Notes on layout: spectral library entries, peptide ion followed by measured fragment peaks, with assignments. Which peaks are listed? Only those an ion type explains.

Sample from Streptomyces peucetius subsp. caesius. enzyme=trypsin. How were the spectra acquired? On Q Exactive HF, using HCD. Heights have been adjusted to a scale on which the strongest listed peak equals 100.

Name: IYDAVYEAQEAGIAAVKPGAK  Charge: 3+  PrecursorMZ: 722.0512
200.140;9 y2-H2O+
201.123;12 y2-NH3+
218.150;20 y2+
226.119;18 internal PGA
242.150;10 y5-NH3++
249.160;87 a2+
258.108;13 internal EAG
277.155;21 b2+
286.140;31 internal DAV
311.135;11 internal EAQ-H2O
313.189;8 internal AGIA
329.146;12 internal EAQ
350.135;39 internal YDA
354.212;10 y4-H2O+
364.151;12 internal YEA
372.225;100 y4+
392.182;61 b3+
449.203;19 internal YDAV
463.224;20 b4+
483.297;10 y5-NH3+
500.323;45 y5+
599.390;15 y6+
655.875;8 y14++
670.427;22 y7+
741.462;48 y8+
801.924;14 y16++
854.543;8 y9+
911.566;45 y10+
982.602;40 y11+
1111.645;36 y12+
1239.696;9 y13+
1310.735;9 y14+
Est. probability: 99%

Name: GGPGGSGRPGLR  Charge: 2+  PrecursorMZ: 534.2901
86.097;64 immonium L/I
112.087;14 immonium R-NH3
115.050;8 b2+
127.086;18 internal GP-CO
155.081;19 internal GP
157.109;7 y1-H2O+
158.093;10 y1-NH3+
175.119;100 y1+
212.103;17 b3+
269.124;8 b4+
328.204;8 y6++
425.254;11 y4-NH3+
442.277;61 y4+
468.755;82 y10-NH3++
477.266;24 y10++
497.263;13 y11-NH3++
505.779;13 y11++
525.287;38 parent-H2O++
525.780;24 parent-NH3++
626.301;21 b8+
638.371;10 y6-NH3+
725.407;12 y7-NH3+
782.426;28 y8-NH3+
865.464;17 a11+
893.460;22 b11+
Est. probability: 99%

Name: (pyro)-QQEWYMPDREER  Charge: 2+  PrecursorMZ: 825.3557
136.076;10 immonium Y
157.109;7 y1-H2O+
158.091;9 y1-NH3+
159.092;59 immonium W
175.119;100 y1+
212.103;8 a2+
240.098;27 b2+
286.150;6 y2-H2O+
287.138;8 y2-NH3+
304.161;70 y2+
316.132;11 internal EW
322.153;9 internal WY-CO
350.151;8 internal WY
369.140;32 b3+
401.197;6 y6++
433.202;9 y3+
527.223;29 a4+
555.221;51 b4+
572.272;8 y4-NH3+
589.303;18 y4+
627.278;9 internal PDREE
641.284;23 y9++
718.282;22 b5+
784.366;53 y6-NH3+
915.398;28 y7-NH3+
1078.462;24 y8-NH3+
1318.554;24 a10+
1346.568;29 b10+
1447.591;13 a11+
1475.607;17 b11+
Est. probability: 99%

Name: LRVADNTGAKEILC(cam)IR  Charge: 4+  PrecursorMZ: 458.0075
158.092;11 y1-NH3+
175.119;73 y1+
253.166;32 b2-NH3+
270.193;21 b2+
271.176;9 y2-NH3+
286.139;6 internal VAD
288.203;31 y2+
329.181;6 internal AKE
369.262;9 b3+
386.205;9 internal GAKE
412.305;6 a4+
431.208;12 y3-NH3+
440.297;12 b4+
448.235;100 y3+
466.272;7 y7++
530.302;12 y9++
537.317;5 b5-H2O+
555.326;46 b5+
561.318;51 y4+
569.305;9 b11-H2O++
569.800;9 b11-NH3++
578.311;11 b11++
669.365;27 b6+
674.404;31 y5+
803.445;31 y6+
819.441;12 b15-NH3++
880.463;6 b9-H2O+
881.452;9 b9-NH3+
898.474;14 b9+
Est. probability: 99%

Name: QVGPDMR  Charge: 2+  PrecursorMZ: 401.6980
70.066;38 immonium P
72.081;51 immonium V
84.045;10 immonium Q-NH3
88.040;13 immonium D
101.071;9 a1+
104.053;9 immonium M
112.087;7 immonium R-NH3
127.087;16 internal GP-CO
129.112;5 immonium R
155.081;7 internal GP
158.092;12 y1-NH3+
175.119;81 y1+
200.139;100 a2+
210.123;18 b2-H2O+
211.108;16 b2-NH3+
228.134;20 b2+
259.623;34 y4++
267.144;7 b3-H2O+
288.135;16 y5++
306.159;87 y2+
392.695;26 parent-H2O++
421.186;20 y3+
479.227;9 b5-H2O+
518.236;7 y4+
Est. probability: 98%

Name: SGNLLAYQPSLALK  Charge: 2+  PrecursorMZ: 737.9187
129.103;24 y1-H2O+
130.086;7 y1-NH3+
136.076;29 immonium Y
145.061;19 b2+
147.113;15 y1+
231.110;9 a3+
241.093;6 b3-H2O+
242.077;7 b3-NH3+
259.104;96 b3+
260.196;12 y2+
280.166;11 internal PSL-H2O
285.155;11 internal GNL
298.178;10 internal PSL
313.151;11 internal QPS
331.236;17 y3+
341.218;8 internal NLL
344.193;28 a4+
354.178;12 b4-H2O+
355.161;6 b4-NH3+
369.213;30 internal PSLA
372.188;36 b4+
457.274;9 a5+
468.246;17 b5-NH3+
482.296;9 internal PSLAL
485.272;11 b5+
556.309;8 b6+
628.404;100 y6+
919.524;40 y8+
990.562;77 y9+
1103.650;32 y10+
Est. probability: 99%